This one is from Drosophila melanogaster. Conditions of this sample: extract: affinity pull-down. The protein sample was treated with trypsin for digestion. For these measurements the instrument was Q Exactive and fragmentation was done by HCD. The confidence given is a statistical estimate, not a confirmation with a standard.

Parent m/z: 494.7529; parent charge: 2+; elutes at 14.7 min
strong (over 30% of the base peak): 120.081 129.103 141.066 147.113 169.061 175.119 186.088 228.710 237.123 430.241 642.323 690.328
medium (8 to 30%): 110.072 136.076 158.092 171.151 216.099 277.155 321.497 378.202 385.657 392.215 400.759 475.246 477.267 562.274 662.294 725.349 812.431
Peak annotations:
110.072,imm. H
136.076,imm. Y
158.092,a2
169.061,b2-17
175.119,y1
186.088,b2
475.246,y3
562.274,y4
690.328,y5
Peptide matches:
1. ANIQSHYR [0.99]
Mass error: +2.6 ppm
Share of listed intensity explained: 37%
Bond coverage: 5 of 7